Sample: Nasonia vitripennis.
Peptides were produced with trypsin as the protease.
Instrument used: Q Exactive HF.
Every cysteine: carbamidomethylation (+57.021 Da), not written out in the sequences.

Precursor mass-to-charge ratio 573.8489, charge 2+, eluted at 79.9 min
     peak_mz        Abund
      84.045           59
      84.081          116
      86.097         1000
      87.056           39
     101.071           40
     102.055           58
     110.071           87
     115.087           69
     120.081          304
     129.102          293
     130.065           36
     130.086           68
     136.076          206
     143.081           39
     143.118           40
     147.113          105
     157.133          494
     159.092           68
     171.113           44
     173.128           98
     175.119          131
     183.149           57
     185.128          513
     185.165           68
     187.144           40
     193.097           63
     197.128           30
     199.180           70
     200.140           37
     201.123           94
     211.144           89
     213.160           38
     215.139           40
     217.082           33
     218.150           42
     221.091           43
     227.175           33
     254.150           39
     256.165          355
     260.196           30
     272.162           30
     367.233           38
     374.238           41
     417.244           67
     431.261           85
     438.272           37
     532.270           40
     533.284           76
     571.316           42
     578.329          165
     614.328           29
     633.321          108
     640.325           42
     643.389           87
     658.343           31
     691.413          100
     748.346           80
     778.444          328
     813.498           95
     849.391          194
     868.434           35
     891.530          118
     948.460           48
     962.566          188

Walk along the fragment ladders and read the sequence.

The precursor m/z of 573.8489 at charge 2+ translates to a neutral mass of 1145.683 Da.

From the C-terminus, the y series, with water plus one proton (19.018) as its origin:
y1 147.113: +128.095 = K
y2 218.150: +71.037 = A
y ion 374.238: +156.088 = possibly R, or G + V (order not shown)
y ion 431.261: +57.023 = G
y ion 578.329: +147.068 = F
y ion 691.413: +113.084 = L/I
y ion 778.444: +87.031 = S
y ion 891.530: +113.086 = L/I
y ion 962.566: +71.036 = A
Subtracting the last y ion from MH+: 184.12 = possibly A + L/I (order not shown)

b ladder, read from the N-terminal end, beginning with a proton (1.007):
b2 185.128: +184.121 = possibly A + L/I (order not shown)
b3 256.165: +71.037 = A

These steps get as far as (184.121 Da)ALSLFG(156.088 Da)AK, leaving the gaps open. I and L are not distinguished.

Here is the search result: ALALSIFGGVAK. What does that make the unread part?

184.121 Da is AL, whose residues add up to 184.121.
156.088 Da is GV, whose residues add up to 156.090.
Total: 1145.681 Da calculated, 1145.683 Da from the precursor.

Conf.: secure
Explained peaks: 147.113 is y1 +K, 218.150 is y2 +A, 374.238 is y4 +GV, 431.261 is y5 +G, 578.329 is y6 +F, 691.413 is y7 +I, 778.444 is y8 +S, 891.530 is y9 +L, 962.566 is y10 +A, 185.128 is b2 +AL, 256.165 is b3 +A, 129.102 is y1-18, 130.086 is y1-17, 200.140 is y2-18, 201.123 is y2-17, 438.272 is b5-18, 157.133 is a2, 143.118 is int(VA-28), 171.113 is int(VA), 254.150 is int(ALS-18), 272.162 is int(ALS), 84.081 is K-17 immonium, 86.097 is L/I immonium, 120.081 is F immonium
Likely interfering peptide: AATTLAEIVTDTDLER (3+), giving 143.081 is b2, 175.119 is y1, 417.244 is y3, 532.270 is y4, 633.321 is y5, 658.343 is b7, 748.346 is y6, 849.391 is y7, 948.460 is y8